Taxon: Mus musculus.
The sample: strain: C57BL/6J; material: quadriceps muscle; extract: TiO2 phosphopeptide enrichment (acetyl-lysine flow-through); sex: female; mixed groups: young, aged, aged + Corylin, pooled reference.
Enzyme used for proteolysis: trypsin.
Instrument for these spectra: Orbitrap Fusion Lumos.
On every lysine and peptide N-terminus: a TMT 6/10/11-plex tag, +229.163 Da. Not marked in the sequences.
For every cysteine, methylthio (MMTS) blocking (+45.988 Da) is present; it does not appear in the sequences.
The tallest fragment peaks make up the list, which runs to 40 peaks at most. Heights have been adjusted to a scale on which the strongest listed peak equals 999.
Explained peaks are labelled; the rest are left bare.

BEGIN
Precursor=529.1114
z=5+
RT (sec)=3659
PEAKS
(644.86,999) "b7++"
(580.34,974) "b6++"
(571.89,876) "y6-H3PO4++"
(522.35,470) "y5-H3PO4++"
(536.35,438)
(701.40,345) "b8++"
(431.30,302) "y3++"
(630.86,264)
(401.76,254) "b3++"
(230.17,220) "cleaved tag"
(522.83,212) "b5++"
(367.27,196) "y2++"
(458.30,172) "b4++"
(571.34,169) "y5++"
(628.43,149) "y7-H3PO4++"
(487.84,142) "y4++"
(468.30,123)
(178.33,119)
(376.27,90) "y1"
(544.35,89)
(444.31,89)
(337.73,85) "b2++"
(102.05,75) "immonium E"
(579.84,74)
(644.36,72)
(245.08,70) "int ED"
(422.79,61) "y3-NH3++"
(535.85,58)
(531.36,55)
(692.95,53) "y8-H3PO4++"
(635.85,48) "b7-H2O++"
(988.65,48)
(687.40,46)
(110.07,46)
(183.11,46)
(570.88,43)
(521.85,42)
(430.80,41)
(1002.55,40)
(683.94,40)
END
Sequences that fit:
* SKQLEDELVS[+79.9663]LQKK, confident
Precursor error: -2.6 ppm
Share of listed intensity explained: 77%
Backbone bonds with an ion: 12 of 13
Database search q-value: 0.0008
Species: Mus musculus
Observed mass: 2640.521 Da
Order not fixed by the main ion series: S1-K2